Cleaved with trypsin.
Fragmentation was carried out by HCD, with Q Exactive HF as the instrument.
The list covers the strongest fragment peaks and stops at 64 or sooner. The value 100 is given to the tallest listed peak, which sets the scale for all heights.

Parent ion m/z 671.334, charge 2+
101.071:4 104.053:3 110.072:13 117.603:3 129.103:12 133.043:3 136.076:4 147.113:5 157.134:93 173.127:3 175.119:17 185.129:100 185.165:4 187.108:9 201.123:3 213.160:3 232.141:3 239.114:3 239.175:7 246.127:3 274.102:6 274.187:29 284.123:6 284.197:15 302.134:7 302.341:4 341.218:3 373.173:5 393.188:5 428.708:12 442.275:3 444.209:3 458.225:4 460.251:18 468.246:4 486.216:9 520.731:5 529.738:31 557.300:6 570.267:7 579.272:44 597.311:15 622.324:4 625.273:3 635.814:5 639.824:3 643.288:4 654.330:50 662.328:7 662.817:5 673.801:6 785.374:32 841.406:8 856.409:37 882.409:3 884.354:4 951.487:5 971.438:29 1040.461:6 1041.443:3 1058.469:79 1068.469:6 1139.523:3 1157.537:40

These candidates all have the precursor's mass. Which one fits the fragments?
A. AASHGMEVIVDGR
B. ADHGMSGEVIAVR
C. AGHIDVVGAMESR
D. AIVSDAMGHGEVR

Candidate D: AIVSDAMGHGEVR. The b and y ions that match come to 3 for A, 5 for B, 3 for C and 19 for D.

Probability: 99%
What each peak is:
* 175.119 = y1
* 274.187 = y2
* 460.251 = y4
* 597.311 = y5
* 654.330 = y6
* 785.374 = y7
* 393.188 = y7^2+
* 856.409 = y8
* 428.708 = y8^2+
* 971.438 = y9
* 1058.469 = y10
* 529.738 = y10^2+
* 1157.537 = y11
* 579.272 = y11^2+
* 635.814 = y12^2+
* 185.129 = b2
* 284.197 = b3
* 882.409 = b9
* 1068.469 = b11
* 1040.461 = y10-H2O
* 1041.443 = y10-NH3
* 520.731 = y10-H2O^2+
* 1139.523 = y11-H2O
* 570.267 = y11-H2O^2+
* 468.246 = b5-H2O
* 157.134 = a2
* 662.328 = precursor-H2O^2+
* 662.817 = precursor-NH3^2+
* 185.165 = int IV-CO
* 187.108 = int VS
* 213.160 = int IV
* 274.102 = int SDA
* 284.123 = int VSD-H2O
* 302.134 = int VSD
* 373.173 = int VSDA
* 104.053 = Imm-M
* 110.072 = Imm-H